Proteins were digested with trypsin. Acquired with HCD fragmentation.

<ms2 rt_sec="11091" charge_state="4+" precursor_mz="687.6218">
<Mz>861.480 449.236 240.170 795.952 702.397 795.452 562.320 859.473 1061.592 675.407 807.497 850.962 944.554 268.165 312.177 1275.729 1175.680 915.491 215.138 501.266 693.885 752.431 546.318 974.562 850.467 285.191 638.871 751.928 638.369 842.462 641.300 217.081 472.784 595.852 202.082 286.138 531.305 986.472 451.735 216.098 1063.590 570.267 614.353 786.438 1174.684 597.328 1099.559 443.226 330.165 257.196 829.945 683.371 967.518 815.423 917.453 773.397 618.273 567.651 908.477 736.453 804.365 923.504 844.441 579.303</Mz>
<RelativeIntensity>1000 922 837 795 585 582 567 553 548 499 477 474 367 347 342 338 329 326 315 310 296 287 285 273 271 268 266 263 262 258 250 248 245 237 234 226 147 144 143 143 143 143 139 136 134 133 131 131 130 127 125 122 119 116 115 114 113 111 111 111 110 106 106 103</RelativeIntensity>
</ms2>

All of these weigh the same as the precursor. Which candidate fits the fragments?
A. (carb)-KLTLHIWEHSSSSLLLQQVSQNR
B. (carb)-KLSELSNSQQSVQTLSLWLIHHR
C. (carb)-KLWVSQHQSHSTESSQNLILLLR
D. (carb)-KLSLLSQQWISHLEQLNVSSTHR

(B)
A count of matched b and y ions gives 2 for A, 21 for B, 2 for C and 3 for D.

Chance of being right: 0.99
Explained peaks: 861.480 y6, 449.236 y3, 795.952 y13++ isotope, 702.397 y11++, 795.452 y13++, 562.320 y4, 859.473 y14++, 1061.592 y8, 675.407 y5, 850.962 y14-NH3++, 268.165 b2-NH3, 312.177 y2, 1275.729 y10, 215.138 internal TL, 501.266 b4, 693.885 y11-NH3++, 752.431 y12++ isotope, 974.562 y7, 850.467 y14-H2O++, 285.191 b2, 638.871 y10++ isotope, 751.928 y12++, 638.369 y10++, 217.081 internal SE, 202.082 internal SN, 531.305 y8++, 451.735 b8++, 216.098 internal SQ, 614.353 b5, 786.438 y13-H2O++, 1174.684 y9, 597.328 b5-NH3, 443.226 internal QQSV, 330.165 internal LSE, 257.196 a2, 683.371 precursor-NH3++++, 815.423 b7, 923.504 y15++